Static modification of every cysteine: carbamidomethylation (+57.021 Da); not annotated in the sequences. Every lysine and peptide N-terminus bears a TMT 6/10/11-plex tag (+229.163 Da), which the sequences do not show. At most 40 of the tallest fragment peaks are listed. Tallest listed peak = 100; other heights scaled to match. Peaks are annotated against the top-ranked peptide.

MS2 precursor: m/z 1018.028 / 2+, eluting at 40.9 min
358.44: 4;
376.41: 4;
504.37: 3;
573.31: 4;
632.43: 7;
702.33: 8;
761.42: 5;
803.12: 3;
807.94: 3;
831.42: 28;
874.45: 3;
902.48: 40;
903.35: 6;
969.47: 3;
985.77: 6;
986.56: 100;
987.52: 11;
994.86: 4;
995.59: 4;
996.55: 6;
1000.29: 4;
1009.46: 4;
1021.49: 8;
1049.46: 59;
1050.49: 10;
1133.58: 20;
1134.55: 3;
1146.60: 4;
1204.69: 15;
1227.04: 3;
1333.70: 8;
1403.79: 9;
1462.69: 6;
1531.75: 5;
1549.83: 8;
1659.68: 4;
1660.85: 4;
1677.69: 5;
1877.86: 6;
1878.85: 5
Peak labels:
  376.41 y1
  504.37 y2
  632.43 y3
  761.42 y4
  986.56 y6
  1133.58 y7
  1204.69 y8
  1333.70 y9
  1462.69 y10
  1549.83 y11
  573.31 b3
  702.33 b4
  831.42 b5
  902.48 b6
  1049.46 b7
  1146.60 b8
  1403.79 b10
  969.47 y6-NH3
  874.45 a6
  1021.49 a7
  903.35 b6 13C
  987.52 y6 13C
  1050.49 b7 13C
  1134.55 y7 13C
Proposed sequence: QQSEEAFPQEQQK
Confidence in the match: 0.99
PTMs: only the fixed ones
Backbone bonds with an ion: 11 of 12
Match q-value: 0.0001
Taxon: Homo sapiens
Order not shown by the fragments: Q1-Q2

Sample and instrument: The sample was sourced from Homo sapiens. Sample conditions: fraction: 5. enzyme=trypsin. Instrument used: Orbitrap Fusion Lumos. Fragmentation used: CID. The fragment scans are low resolution (about ±0.5 m/z).